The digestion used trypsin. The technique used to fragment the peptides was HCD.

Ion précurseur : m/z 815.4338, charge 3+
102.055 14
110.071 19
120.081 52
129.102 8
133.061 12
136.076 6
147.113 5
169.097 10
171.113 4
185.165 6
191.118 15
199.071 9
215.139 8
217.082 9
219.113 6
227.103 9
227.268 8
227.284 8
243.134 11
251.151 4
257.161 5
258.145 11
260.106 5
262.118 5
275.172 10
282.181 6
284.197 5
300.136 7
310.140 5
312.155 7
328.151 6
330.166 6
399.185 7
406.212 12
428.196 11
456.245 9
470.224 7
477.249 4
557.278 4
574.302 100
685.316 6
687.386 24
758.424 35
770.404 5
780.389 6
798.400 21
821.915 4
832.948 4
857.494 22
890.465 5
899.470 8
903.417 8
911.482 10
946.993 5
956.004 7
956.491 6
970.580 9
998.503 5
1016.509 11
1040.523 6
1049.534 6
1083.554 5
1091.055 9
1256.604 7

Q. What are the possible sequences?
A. AFPETAATGGIIESELVAIPAMQK
Confidence: confident, 99%
Alternatives: none found

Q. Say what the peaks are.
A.
147.113  y1
275.172  y2
406.212  y3
477.249  y4
574.302  y5
687.386  y6
758.424  y7
857.494  y8
970.580  y9
219.113  b2
903.417  b10
1016.509  b11
129.102  y1-18
257.161  y2-18
258.145  y2-17
557.278  y5-17
998.503  b11-18
191.118  a2
169.097  internal PA
171.113  internal GI
199.071  internal ES-18
215.139  internal IE-28
217.082  internal ES
227.103  internal PE
243.134  internal IE
260.106  internal MQ
282.181  internal AIP
284.197  internal GII
300.136  internal PAM
310.140  internal PET-18
312.155  internal IES-18
328.151  internal PET
330.166  internal IES
399.185  internal PETA
428.196  internal PAMQ
470.224  internal PETAA
102.055  imm E
120.081  imm F

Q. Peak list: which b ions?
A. b2, b10 and b11.

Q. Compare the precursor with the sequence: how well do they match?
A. m/z calculated: 815.4296. Resulting error: +5.2 ppm.